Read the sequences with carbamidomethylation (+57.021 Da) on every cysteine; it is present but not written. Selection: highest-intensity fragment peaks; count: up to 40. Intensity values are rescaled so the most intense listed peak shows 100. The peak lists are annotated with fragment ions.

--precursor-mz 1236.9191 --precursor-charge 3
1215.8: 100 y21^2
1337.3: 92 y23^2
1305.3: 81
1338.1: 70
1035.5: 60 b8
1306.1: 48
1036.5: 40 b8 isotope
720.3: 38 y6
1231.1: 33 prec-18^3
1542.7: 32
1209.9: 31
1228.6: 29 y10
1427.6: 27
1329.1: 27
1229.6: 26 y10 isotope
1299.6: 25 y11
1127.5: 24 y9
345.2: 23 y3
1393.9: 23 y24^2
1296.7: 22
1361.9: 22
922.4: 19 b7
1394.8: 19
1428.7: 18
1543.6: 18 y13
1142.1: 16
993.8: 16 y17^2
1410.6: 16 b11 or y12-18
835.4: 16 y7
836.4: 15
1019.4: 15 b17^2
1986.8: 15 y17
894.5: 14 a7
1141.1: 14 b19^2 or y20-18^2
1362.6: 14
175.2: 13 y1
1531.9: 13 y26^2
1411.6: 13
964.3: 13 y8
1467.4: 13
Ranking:
* KIEFEQFLPM[Oxidation]MQAISNNKDQ[Deamidated]ATYEDFVEGLR | low
* KIEFEQFLP[Oxidation]MMQAISNNKDQ[Deamidated]ATYEDFVEGLR | very low
* KIEFEQFLPMM[Oxidation]QAISNNKDQ[Deamidated]ATYEDFVEGLR | very low
The fragments leave the site open.
Protein: Myosin light chain 1/3, skeletal muscle isoform (MYL1, P05976)

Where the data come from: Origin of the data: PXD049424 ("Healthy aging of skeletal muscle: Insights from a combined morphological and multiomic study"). Organism: Homo sapiens. Protease for the digest: trypsin. Acquisition: HCD on Orbitrap Fusion Lumos. MS2 resolution: low (0.5 m/z tolerance).